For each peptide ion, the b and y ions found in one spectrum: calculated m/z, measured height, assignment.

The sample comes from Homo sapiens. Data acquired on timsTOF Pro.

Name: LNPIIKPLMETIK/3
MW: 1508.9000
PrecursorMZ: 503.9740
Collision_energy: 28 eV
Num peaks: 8
228.134 74 b2
361.245 43 y3
621.328 26 y5
641.894 79 y11(2+)
734.412 59 y6
831.464 100 y7
959.559 56 y8
1072.643 43 y9

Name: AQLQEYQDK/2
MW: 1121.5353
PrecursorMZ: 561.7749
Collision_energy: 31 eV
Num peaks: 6
262.140 20 y2
553.262 100 y4
570.288 38 b5
682.304 73 y5
810.363 99 y6
923.447 71 y7

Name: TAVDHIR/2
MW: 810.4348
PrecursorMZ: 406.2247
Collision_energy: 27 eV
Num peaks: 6
272.160 25 b3
288.203 21 y2
425.262 27 y3
540.289 100 y4
639.357 42 y5
710.394 34 y6

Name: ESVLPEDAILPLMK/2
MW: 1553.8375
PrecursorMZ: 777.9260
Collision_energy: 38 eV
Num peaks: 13
316.150 63 b3
391.237 100 y3
429.234 61 b4
488.290 94 y4
601.374 58 y5
714.458 43 y6
785.495 15 y7
841.394 7 b8
900.522 52 y8
954.478 58 b9
1029.565 60 y9
1126.618 52 y10
1239.702 18 y11

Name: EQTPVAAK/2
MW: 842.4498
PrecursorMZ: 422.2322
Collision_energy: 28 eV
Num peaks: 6
218.150 100 y2
289.187 60 y3
388.255 52 y4
485.308 83 y5
586.356 51 y6
714.414 25 y7